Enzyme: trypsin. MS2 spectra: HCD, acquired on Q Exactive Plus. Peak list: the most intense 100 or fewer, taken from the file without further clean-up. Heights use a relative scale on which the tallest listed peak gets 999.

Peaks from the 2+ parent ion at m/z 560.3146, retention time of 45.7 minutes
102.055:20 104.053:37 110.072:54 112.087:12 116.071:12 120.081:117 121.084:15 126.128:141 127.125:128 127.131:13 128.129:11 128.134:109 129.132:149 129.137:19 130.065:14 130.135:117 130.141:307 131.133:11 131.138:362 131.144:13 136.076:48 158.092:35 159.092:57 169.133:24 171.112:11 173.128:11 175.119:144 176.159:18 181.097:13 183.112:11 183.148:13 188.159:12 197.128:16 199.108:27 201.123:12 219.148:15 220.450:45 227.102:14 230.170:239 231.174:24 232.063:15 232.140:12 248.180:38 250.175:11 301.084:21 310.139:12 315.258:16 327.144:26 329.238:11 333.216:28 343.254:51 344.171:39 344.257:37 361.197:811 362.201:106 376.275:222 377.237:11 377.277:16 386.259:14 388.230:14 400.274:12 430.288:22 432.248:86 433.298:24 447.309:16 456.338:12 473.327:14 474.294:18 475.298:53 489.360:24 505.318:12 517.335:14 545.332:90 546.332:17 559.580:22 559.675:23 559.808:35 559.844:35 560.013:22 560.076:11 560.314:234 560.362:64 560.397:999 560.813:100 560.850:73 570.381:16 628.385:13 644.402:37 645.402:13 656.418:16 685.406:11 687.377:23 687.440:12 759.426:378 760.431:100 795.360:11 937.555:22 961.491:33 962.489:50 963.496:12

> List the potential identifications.
[TMT6plex]-MAIVDWR 0.85

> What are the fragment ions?
| m/z | ion |
|---|---|
| 104.053 | immonium M |
| 112.087 | immonium R-NH3 |
| 126.128 | tag reporter |
| 127.125 | tag reporter |
| 127.131 | tag reporter |
| 128.129 | tag reporter |
| 128.134 | tag reporter |
| 129.132 | tag reporter |
| 129.137 | tag reporter |
| 130.135 | tag reporter |
| 130.141 | tag reporter |
| 131.133 | tag reporter |
| 131.138 | tag reporter |
| 131.144 | tag reporter |
| 158.092 | y1-NH3 |
| 159.092 | immonium W |
| 175.119 | y1 |
| 230.170 | cleaved tag |
| 231.174 | cleaved tag isotope |
| 333.216 | a1 |
| 344.171 | y2-NH3 |
| 361.197 | y2 |
| 362.201 | y2 isotope |
| 432.248 | b2 |
| 517.335 | a3 |
| 545.332 | b3 |
| 546.332 | b3 isotope |
| 560.314 | parent 2+ |
| 560.813 | parent 2+ isotope |
| 644.402 | b4 |
| 645.402 | b4 isotope |
| 759.426 | b5 |
| 760.431 | b5 isotope |

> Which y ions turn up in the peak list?
y1 and y2.

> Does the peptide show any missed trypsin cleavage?
No site was missed.